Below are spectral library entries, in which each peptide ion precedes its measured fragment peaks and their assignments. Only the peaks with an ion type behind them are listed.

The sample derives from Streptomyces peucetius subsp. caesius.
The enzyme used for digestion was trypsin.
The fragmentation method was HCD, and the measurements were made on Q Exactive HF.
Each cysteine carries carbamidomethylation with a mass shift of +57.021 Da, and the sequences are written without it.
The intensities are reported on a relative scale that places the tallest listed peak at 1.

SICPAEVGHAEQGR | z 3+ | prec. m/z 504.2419
110.072/0.29 immonium H
133.043/0.50 immonium C(cam)
141.102/0.11 internal-PA-28
169.098/0.19 internal-PA
173.129/1.00 a2
175.119/0.12 y1
201.087/0.08 internal-AE
201.123/0.16 b2
298.140/0.21 internal-PAE
329.128/0.14 internal-CPA
349.169/0.11 y6^2
360.198/0.11 y3
361.155/0.06 b3
377.685/0.07 y7^2
384.194/0.11 y11^3
427.215/0.08 y8^2
458.169/0.10 internal-CPAE
482.731/0.07 y9-18^2
489.241/0.14 y4
527.258/0.14 y10^2
560.279/0.26 y5
575.783/0.26 y11^2
646.792/0.11 y12-18^2
655.795/0.07 y12^2
697.340/0.16 y6
754.362/0.41 y7
853.428/0.24 y8
982.463/0.13 y9
1053.501/0.08 y10
Estimated probability: 99%

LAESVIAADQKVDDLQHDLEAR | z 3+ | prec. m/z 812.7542
175.119/0.50 y1
185.129/1.00 b2
201.087/0.32 internal-AE
246.156/0.75 y2
286.176/0.53 a3
383.193/0.35 b4-18
482.259/0.38 b5-18
488.283/0.53 y4
500.273/0.31 b5
603.308/0.43 y5
740.367/0.66 y6
775.386/0.34 y13-17^2
868.423/0.27 y7
912.448/0.58 y16^2
968.994/0.56 y17^2
981.514/0.49 y8
1096.532/0.40 y9
1211.565/0.62 y10
1310.629/0.75 y11
Estimated probability: 99%

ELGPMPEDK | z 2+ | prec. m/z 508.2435
84.081/0.30 immonium K-17
86.097/0.43 immonium L/I
102.055/0.08 a1
104.053/0.07 immonium M
129.102/1.00 y1-18
147.113/0.12 y1
215.139/0.53 a2
225.123/0.19 b2-18
262.140/0.23 y2
342.129/0.11 internal-PED
358.669/0.14 y6^2
379.198/0.08 b4-18
488.235/0.68 y4
619.272/0.09 y5
773.351/0.15 y7
Estimated probability: 99%